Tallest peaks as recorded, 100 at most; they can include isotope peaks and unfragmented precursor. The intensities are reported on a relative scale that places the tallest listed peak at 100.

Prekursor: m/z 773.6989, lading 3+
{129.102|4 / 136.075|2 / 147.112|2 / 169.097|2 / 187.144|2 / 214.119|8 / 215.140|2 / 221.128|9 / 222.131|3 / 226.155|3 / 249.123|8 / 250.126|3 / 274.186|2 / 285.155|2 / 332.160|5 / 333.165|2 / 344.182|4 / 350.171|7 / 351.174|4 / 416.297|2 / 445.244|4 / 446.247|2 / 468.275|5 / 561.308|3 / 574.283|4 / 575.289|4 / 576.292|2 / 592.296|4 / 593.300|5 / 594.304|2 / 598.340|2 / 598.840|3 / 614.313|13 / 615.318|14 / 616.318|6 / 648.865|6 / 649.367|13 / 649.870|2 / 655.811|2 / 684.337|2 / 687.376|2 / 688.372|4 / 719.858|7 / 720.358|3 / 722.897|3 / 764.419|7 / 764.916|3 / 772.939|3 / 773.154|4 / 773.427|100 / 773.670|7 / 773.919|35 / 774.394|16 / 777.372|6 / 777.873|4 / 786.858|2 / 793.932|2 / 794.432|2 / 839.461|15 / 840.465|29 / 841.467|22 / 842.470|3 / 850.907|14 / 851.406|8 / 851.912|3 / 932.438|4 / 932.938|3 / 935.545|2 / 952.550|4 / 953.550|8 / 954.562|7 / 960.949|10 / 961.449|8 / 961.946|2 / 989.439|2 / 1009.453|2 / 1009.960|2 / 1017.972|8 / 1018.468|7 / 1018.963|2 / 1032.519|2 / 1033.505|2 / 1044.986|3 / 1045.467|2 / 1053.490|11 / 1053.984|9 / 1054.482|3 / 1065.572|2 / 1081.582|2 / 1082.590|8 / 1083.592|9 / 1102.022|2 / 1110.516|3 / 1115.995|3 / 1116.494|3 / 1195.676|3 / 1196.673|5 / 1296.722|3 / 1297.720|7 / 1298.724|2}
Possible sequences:
#1 VNANGYFDAMDADARYELRK, 0.99
PTMs: none
Chemical formula: C100H151N29O33S
Calculated monoisotopic mass: 2318.0750 Da
Error: -0.0 ppm
Intensity explained: 24%
Bond coverage: 13 of 19
Taxon: Akkermansia muciniphila
Precursor neutral mass: 2318.075 Da
Residues the ladder does not order: M10-D11, A12-D13, A14-E17, L18-R19
Labelled peaks:
129.102: y1-H2O
136.075: imm Y
147.112: y1
214.119: b2
285.155: b3
416.297: y3
468.275: y7(2+)
561.308: y9(2+)
684.337: y11(2+)
719.858: y12(2+)
720.358: y12(2+) M+1
777.372: y13(2+)
777.873: y13(2+) M+1
850.907: y14(2+)
851.406: y14(2+) M+1
851.912: y14(2+) M+2
932.438: y15(2+)
932.938: y15(2+) M+1
935.545: y7
960.949: y16(2+)
961.449: y16(2+) M+1
961.946: y16(2+) M+2
1009.453: y17-NH3(2+)
1009.960: y17-NH3(2+) M+1
1017.972: y17(2+)
1018.468: y17(2+) M+1
1018.963: y17(2+) M+2
1053.490: y18(2+)
1053.984: y18(2+) M+1
1054.482: y18(2+) M+2
1110.516: y19(2+)
Further peaks fit a co-eluting peptide: TFTLELPKPPSGEK (2+, m/z 772.42): b2 249.123, b3 350.171, b5 592.296, y6 614.313, y8 839.461, y9 952.550, y10 1081.582

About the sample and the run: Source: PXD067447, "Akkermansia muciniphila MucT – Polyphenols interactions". Sampled organism(s): Akkermansia muciniphila ATCC BAA-835. Sample conditions: strain: MucT (ATCC BAA-835); material: cells; medium: basal medium; treatment: vehicle control; time: 21 h. The protein sample was treated with trypsin for digestion. The instrument in this experiment was Orbitrap Exploris 480; ions were fragmented by HCD.